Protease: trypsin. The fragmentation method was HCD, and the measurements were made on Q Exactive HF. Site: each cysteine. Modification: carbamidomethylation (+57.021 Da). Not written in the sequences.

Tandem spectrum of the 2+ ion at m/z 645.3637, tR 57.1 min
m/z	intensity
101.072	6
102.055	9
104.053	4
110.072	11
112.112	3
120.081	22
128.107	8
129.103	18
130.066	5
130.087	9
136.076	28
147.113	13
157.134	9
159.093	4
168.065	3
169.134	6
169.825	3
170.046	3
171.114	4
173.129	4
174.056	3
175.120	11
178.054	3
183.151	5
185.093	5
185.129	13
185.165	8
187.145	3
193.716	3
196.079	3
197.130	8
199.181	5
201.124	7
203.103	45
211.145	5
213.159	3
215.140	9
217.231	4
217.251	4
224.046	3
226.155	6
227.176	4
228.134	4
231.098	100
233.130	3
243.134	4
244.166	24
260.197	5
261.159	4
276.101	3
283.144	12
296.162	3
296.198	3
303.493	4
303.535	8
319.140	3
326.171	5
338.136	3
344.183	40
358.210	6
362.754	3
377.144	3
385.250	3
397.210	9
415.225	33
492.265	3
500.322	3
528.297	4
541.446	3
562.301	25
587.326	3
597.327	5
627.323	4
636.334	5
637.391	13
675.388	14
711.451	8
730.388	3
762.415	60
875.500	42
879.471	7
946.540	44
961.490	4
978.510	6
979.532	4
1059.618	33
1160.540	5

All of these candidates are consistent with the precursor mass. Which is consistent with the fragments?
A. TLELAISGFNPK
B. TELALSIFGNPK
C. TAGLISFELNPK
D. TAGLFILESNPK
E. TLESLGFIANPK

TELALSIFGNPK, labeled B. Matched b and y fragment ions: 9 for A, 13 for B, 3 for C, 4 for D and 6 for E.

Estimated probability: 99%
Labelled peaks: 102.06 immonium E, 120.08 immonium F, 129.10 y1-H2O, 130.09 y1-NH3, 147.11 y1, 157.13 internal-LA-CO, 173.13 internal-LS-CO, 185.13 internal-LA, 201.12 internal-LS, 203.10 a2, 215.14 internal-EL-CO, 226.16 y2-H2O, 231.10 b2, 243.13 internal-EL, 244.17 y2, 261.16 internal-IF, 319.14 internal-FGN, 326.17 b3-H2O, 344.18 b3, 358.21 y3, 397.21 b4-H2O, 415.23 b4, 528.30 b5, 562.30 y5, 597.33 b6-H2O, 675.39 y6, 762.42 y7, 875.50 b8, 946.54 y9, 1059.62 y10